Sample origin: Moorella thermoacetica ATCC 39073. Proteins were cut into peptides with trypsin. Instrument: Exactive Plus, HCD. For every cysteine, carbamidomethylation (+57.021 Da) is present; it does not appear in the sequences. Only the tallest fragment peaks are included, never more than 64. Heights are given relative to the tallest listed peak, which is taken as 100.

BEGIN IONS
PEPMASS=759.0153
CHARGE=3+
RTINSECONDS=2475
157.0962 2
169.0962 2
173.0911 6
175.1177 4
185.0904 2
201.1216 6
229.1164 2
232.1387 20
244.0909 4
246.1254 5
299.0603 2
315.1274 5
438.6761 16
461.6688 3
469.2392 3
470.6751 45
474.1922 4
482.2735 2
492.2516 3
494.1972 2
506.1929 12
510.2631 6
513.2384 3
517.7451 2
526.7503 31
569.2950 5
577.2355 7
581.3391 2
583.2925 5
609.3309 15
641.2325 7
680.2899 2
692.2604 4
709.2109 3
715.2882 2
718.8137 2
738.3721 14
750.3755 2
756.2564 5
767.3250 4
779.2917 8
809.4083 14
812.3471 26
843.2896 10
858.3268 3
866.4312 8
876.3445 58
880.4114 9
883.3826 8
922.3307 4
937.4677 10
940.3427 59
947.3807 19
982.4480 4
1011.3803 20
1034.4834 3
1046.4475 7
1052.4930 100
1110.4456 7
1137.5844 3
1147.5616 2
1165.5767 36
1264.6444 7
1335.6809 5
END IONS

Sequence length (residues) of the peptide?
It contains 22 residues.

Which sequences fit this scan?
TALSHVEAGADIVAPSDM[+15.9949]M[+15.9949]DGR (99%)

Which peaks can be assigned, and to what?
1052.4930: b11 | 940.3427: y8 | 876.3445: y8-CH4SO | 470.6751: y8++ | 1165.5767: b12 | 526.7503: b11++ | 1011.3803: y9 | 232.1387: y2 | 947.3807: y9-CH4SO | 438.6761: y8-CH4SO++ | 609.3309: b6 | 809.4083: b8 | 738.3721: b7 | 506.1929: y9++ | 937.4677: b10 | 843.2896: y7 | 883.3826: y17++ | 866.4312: b9 | 779.2917: y7-CH4SO | 1264.6444: b13 | 1110.4456: y10 | 577.2355: y5-CH4SO | 1046.4475: y10-CH4SO | 641.2325: y5 | 510.2631: b5 | 201.1216: LS internal | 173.0911: b2 | 1335.6809: b14 | 315.1274: AGAD internal | 583.2925: b12++ | 756.2564: y6 | 692.2604: y6-CH4SO | 175.1177: y1 | 474.1922: y9-CH4SO++ | 244.0909: GAD internal | 922.3307: y8-H2O | 1137.5844: a12 | 1034.4834: b11-H2O | 492.2516: b5-H2O | 709.2109: PSDM[+15.9949]M[+15.9949]D internal | 469.2392: b10++ | 461.6688: y8-H2O++ | 581.3391: a6 | 185.0904: PS internal | 229.1164: VE internal | 169.0962: AP internal | 157.0962: PS-CO internal | 1147.5616: b12-H2O | 517.7451: b11-H2O++ | 494.1972: y4

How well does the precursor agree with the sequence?
The expected m/z is 759.0158, making the error -0.7 ppm.

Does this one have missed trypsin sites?
No missed cleavages.

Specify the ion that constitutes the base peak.
The ion b11 gives the peak at m/z 1052.4930; it corresponds to the first 11 residues (TALSHVEAGAD), charge 1+.

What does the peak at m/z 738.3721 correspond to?
m/z: 738.3721 | Ion: b7 | Description: the first 7 residues (TALSHVE), charge 1+